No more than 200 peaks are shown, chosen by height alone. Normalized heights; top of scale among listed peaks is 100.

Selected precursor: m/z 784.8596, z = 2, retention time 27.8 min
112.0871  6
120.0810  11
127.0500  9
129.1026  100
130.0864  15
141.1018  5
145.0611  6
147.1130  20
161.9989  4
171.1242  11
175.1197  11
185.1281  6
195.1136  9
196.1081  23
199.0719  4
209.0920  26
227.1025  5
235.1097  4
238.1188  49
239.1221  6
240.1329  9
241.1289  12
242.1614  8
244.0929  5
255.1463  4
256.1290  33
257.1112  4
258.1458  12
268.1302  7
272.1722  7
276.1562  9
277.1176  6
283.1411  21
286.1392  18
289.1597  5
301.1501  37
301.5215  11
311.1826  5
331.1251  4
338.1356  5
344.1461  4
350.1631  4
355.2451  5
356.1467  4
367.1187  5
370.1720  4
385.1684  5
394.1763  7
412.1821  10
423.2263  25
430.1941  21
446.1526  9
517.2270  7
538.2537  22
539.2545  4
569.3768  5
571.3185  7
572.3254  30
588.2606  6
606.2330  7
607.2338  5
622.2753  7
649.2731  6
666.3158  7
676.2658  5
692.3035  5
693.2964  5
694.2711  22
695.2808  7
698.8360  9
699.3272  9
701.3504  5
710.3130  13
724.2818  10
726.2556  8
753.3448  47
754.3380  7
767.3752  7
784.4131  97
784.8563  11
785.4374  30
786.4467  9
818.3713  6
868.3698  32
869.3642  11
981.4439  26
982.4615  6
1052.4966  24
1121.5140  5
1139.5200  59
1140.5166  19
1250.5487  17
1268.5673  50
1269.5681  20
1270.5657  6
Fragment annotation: 147.1130 y1, 276.1562 y2, 423.2263 y3, 538.2537 y4, 666.3158 y5, 753.3448 y6, 868.3698 y7, 981.4439 y8, 1052.4966 y9, 1139.5200 y10, 1268.5673 y11, 698.8360 y12++, 301.1501 b2, 430.1941 b3, 517.2270 b4, 588.2606 b5, 701.3504 b6, 129.1026 y1-H2O, 130.0864 y1-NH3, 258.1458 y2-H2O, 649.2731 y5-NH3, 1121.5140 y10-H2O, 1250.5487 y11-H2O, 283.1411 b2-H2O, 412.1821 b3-H2O, 145.0611 a1, 784.8563 parent++, 185.1281 int(AI), 244.0929 int(QD), 277.1176 int(FE), 331.1251 int(DSQ), 446.1526 int(DSQD), 120.0810 imm(F), 539.2545 y4 13C, 1140.5166 y10 13C, 1269.5681 y11 13C, 1270.5657 y11 13C2
Possible identities:
* (+57.02)-DKESAIDSQDFEK [85%]
Formula: C65H101N17O28 | Mass error: +2.8 ppm | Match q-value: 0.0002 | Observed mass: 1567.705 Da | Order not fixed by the main ion series: none

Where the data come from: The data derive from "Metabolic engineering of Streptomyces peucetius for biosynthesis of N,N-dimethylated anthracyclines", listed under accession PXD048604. Source organism: Streptomyces peucetius subsp. caesius. Proteins were digested with trypsin. MS instrument: Q Exactive HF | fragmentation: HCD.